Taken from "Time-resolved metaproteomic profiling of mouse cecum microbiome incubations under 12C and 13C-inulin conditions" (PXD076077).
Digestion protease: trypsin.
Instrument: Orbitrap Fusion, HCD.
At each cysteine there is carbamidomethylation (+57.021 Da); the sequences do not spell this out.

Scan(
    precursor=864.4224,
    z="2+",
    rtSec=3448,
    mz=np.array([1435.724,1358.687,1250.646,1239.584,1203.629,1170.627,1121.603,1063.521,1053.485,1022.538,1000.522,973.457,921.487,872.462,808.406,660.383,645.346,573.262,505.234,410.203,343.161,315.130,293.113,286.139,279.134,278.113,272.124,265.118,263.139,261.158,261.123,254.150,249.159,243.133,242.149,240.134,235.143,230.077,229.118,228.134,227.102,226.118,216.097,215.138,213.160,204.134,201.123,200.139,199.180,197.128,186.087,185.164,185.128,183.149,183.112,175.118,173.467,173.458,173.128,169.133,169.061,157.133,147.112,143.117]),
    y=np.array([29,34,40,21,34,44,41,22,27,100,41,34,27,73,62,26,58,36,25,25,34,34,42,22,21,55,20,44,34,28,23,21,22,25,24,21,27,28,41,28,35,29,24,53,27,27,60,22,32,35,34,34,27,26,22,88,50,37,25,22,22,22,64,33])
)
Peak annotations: 175.118 y1; 645.346 y5; 808.406 y6; 921.487 y7; 1022.538 y8; 1121.603 y9; 1250.646 y10; 1435.724 y12; 293.113 b2; 265.118 a2; 315.130 int(EGQ)
Best candidate: YEGQEVTLYGWVQR
Certainty: 99%
Could also be: none found
Modifications: none
Chemical formula: C79H114N20O24
Monoisotopic mass: 1726.8315 Da
Bond coverage: 8 of 13
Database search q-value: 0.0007
Residues whose order the peaks leave open: Y1-E2, G3-Q4, G10-Q13